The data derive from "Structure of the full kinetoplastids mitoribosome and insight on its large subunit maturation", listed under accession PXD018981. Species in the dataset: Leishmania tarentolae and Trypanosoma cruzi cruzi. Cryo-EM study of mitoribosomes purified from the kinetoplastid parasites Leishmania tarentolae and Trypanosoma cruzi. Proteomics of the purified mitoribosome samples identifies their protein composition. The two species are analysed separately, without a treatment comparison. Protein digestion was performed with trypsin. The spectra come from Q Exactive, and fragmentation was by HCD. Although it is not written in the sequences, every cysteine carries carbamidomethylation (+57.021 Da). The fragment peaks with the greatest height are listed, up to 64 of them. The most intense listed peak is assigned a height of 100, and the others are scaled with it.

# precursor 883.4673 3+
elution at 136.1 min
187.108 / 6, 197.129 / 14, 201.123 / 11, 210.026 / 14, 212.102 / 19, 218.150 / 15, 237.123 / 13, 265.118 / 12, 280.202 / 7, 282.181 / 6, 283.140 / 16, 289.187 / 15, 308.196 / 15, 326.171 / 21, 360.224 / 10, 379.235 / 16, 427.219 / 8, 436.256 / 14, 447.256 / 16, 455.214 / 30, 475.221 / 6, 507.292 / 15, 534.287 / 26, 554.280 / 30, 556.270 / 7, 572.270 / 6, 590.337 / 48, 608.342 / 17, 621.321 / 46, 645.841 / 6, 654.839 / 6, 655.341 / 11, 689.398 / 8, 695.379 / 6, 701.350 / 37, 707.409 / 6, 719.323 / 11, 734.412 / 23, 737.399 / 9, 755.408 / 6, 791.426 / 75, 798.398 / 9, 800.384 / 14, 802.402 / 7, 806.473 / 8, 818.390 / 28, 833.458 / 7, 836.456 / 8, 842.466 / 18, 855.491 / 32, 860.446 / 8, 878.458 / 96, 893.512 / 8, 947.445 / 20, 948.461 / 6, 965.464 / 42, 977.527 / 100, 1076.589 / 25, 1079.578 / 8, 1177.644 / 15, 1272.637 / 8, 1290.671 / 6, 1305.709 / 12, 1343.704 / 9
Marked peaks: 218.150 = y2, 289.187 = y3, 360.224 = y4, 447.256 = y5, 534.287 = y6, 621.321 = y7, 734.412 = y8, 791.426 = y9, 878.458 = y10, 977.527 = y11, 1076.589 = y12, 1177.644 = y13, 1305.709 = y15, 842.466 = y19^2, 265.118 = b2, 719.323 = b6, 818.390 = b7, 965.464 = b8, 201.123 = y2-NH3, 860.446 = y10-H2O, 833.458 = y19-H2O^2, 572.270 = b5-H2O, 800.384 = b7-H2O, 947.445 = b8-H2O, 237.123 = a2, 187.108 = VS internal, 197.129 = PV internal, 282.181 = PLA internal, 308.196 = PPL internal, 326.171 = PVE internal, 379.235 = PPLA internal, 427.219 = TPVE internal, 436.256 = PPLAG internal, 455.214 = PVEE internal, 507.292 = PPLAGA internal, 554.280 = PVEEV internal, 701.350 = PVEEVF internal
Proposed peptide: YTPVEEVFPPLAGATVVSGLSSSAAAK, high
Modified residues: none
Chemical formula: C120H190N28O39
Calculated mass: 2647.3745 Da
Mass error: +2.1 ppm
Bond coverage: 17 of 26
Taxon: Leishmania tarentolae
Stretches of unproven order: Y1-T2, P3-E6, P9-A12, G13-A14, A26-K27